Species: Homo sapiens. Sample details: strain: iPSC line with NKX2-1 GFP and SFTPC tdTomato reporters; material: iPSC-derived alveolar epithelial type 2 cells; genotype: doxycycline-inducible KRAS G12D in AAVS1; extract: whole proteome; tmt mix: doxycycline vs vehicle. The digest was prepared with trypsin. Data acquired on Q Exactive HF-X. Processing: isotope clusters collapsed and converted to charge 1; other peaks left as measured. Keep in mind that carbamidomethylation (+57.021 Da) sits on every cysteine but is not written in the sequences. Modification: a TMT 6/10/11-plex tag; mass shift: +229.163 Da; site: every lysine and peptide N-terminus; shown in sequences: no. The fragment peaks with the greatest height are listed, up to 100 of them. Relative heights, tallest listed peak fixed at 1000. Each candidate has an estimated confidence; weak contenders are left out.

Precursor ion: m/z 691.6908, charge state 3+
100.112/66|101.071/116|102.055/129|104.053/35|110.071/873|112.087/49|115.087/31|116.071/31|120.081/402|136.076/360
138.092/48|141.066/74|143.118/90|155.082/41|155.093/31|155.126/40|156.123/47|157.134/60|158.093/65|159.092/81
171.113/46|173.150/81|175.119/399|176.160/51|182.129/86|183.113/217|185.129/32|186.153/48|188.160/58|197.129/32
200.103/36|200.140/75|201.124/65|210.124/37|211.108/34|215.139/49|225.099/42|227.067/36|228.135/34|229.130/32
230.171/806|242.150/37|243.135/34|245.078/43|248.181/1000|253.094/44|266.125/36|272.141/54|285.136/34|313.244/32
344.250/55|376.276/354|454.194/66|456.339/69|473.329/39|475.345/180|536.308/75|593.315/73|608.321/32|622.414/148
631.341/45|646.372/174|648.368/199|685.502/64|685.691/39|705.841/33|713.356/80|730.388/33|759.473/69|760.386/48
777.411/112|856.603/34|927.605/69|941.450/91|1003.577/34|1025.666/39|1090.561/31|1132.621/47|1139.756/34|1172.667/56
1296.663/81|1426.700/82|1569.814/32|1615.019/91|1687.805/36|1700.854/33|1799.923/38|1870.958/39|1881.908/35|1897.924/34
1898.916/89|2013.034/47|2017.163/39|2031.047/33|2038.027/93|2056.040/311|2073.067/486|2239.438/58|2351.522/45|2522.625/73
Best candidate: RFDEILEASDGIMVAR and a sodium ion in place of a proton (+21.982 Da), position not fixed by the fragments (possible)
Measured neutral mass: 2072.051 Da
Peaks accounted for: 175.119 -> y1 | 646.372 -> y6 | 941.450 -> y9 | 1296.663 -> y12 | 713.356 -> y13++ | 1687.805 -> y15 | 648.368 -> b3 | 777.411 -> b4 | 1003.577 -> b6 | 1132.621 -> b7 | 158.093 -> y1-NH3 | 229.130 -> y2-NH3 | 631.341 -> b3-NH3 | 760.386 -> b4-NH3 | 705.841 -> b10-NH3++ | 685.691 -> parent-H2O+++ | 2073.067 -> parent | 102.055 -> immonium E | 104.053 -> immonium M | 112.087 -> immonium R-NH3 | 120.081 -> immonium F | 230.171 -> tag ion